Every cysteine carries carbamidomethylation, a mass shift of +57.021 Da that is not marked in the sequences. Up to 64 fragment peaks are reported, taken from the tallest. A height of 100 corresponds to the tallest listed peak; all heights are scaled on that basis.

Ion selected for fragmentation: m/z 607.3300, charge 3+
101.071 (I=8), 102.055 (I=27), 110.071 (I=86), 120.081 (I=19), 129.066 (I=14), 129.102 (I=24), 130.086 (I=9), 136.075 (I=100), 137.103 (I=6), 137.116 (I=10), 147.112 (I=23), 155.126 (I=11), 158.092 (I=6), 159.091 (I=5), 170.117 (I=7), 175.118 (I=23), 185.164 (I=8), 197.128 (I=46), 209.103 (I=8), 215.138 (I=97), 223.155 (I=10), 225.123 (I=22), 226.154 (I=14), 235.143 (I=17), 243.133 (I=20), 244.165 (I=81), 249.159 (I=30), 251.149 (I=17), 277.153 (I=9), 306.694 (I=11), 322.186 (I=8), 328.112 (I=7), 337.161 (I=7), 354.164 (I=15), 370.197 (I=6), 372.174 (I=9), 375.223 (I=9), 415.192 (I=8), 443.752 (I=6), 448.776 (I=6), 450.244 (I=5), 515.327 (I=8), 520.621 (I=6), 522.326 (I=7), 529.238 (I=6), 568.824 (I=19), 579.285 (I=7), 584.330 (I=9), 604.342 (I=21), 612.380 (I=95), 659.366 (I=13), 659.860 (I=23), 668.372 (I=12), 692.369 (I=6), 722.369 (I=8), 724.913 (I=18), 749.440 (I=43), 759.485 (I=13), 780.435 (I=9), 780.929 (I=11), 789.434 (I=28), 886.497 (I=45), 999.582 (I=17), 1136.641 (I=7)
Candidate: EIEIQAHLHHPNILR
Confidence: 0.90
Elemental formula: C81H130N26O22; Precursor error: -9.4 ppm; Explained intensity: 58%; Protein's organism: Homo sapiens; Neutral mass: 1818.968 Da
Annotation:
m/z 215.14: a2
m/z 612.38: y5
m/z 110.07: imm H
m/z 886.50: y7
m/z 749.44: y6
m/z 789.43: y13^2+
m/z 102.06: a1
m/z 659.86: y11-NH3^2+
m/z 175.12: y1
m/z 225.12: b2-H2O
m/z 604.34: y10^2+
m/z 243.13: b2
m/z 568.82: y9^2+
m/z 724.91: y12^2+
m/z 999.58: y8
m/z 251.15: internal HL
m/z 354.16: b3-H2O
m/z 668.37: y11^2+
m/z 306.69: y5^2+
m/z 223.16: internal HL-CO
m/z 375.22: y6^2+
m/z 780.44: y13-H2O^2+
m/z 372.17: b3
m/z 322.19: internal AHL
m/z 101.07: imm Q
m/z 515.33: y4
m/z 209.10: internal AH
m/z 1136.64: y9
m/z 337.16: internal QAH
m/z 443.75: y7^2+
m/z 158.09: y1-NH3
m/z 450.24: internal IQAH

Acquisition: The sample under study is from Homo sapiens. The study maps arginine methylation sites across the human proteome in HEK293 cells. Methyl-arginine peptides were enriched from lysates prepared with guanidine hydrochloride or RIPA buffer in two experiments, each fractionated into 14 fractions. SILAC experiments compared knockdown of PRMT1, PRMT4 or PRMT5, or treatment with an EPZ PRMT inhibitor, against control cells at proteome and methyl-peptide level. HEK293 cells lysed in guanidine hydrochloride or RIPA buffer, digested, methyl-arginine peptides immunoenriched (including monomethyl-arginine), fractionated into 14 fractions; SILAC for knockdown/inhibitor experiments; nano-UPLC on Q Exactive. Experimental condition: strain: HEK293; material: cells; extract: total proteome; method: SILAC labelling; fraction: 09. The digest was prepared with trypsin. Fragmentation was carried out by HCD.